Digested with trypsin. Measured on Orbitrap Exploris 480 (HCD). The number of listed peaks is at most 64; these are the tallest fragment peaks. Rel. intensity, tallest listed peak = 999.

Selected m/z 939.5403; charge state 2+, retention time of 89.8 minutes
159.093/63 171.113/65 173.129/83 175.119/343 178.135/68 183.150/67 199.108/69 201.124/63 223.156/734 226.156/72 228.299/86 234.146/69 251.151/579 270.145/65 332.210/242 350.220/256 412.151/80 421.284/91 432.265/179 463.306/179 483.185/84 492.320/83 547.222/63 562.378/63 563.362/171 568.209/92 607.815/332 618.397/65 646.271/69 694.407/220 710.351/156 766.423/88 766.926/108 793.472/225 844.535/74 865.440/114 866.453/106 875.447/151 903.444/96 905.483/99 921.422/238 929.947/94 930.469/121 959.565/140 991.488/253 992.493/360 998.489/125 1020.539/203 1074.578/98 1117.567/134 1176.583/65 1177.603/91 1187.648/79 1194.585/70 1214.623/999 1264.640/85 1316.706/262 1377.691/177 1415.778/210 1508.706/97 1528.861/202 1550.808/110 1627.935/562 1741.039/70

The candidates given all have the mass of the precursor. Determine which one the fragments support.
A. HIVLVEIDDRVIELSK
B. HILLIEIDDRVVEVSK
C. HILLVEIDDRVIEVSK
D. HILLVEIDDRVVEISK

HIVLVEIDDRVIELSK, labeled A.

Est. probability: 99%
Fragment annotation: y2 at 234.15, y7 at 844.54, y8 at 959.57, y9 at 1074.58, y10 at 1187.65, y11 at 1316.71, y12 at 1415.78, y13 at 1528.86, y14 at 1627.94, y15 at 1741.04, b2 at 251.15, b3 at 350.22, b4 at 463.31, b5 at 562.38, b13++ at 766.42, b3-H2O at 332.21, a2 at 223.16, b13++ 13C at 766.93